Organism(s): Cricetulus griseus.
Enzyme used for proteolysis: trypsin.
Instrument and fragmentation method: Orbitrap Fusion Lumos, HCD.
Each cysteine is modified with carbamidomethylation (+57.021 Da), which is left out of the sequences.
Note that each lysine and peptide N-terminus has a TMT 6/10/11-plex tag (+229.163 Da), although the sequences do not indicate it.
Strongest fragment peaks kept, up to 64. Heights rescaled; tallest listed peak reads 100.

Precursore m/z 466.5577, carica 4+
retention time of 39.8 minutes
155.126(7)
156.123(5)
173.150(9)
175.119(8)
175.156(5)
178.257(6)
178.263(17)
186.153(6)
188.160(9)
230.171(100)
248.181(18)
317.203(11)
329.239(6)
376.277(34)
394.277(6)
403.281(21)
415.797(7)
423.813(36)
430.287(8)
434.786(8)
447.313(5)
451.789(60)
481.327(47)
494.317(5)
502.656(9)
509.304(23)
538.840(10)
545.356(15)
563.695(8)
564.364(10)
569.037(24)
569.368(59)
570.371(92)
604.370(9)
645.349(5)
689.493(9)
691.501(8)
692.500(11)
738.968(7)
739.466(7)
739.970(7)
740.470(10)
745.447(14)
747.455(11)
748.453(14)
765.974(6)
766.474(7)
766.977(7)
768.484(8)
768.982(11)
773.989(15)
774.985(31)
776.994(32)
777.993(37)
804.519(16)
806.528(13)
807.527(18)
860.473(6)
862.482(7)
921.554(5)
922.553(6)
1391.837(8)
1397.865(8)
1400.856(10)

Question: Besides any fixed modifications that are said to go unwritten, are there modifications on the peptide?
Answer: Yes: deamidation on N4.

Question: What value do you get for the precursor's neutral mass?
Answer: (m/z − 1.00728) × 4 = 1862.202 Da.

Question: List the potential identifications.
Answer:
#1 SLKN[+0.9840]DLKK, probability 99%

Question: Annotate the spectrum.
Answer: whole tag = 230.171 | b1 = 317.203 | y1 = 376.277 | b3++ = 394.277 | y3++ = 423.813 | b2 = 430.287 | b4++ = 451.789 | y4++ = 481.327 | b5++ = 509.304 | y5++ = 538.840

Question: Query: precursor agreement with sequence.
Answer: From the calculated m/z, 466.5576, an error of +0.3 ppm follows.

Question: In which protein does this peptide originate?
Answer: B-cell receptor-associated protein (Bcap31, G3HSX3), residues 182 to 189; the same sequence is also encoded elsewhere (other genes: 1).

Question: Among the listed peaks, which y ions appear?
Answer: y1, y3, y4 and y5.

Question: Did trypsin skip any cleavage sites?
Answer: Cleavage was missed after K3 and K7, for a total of 2.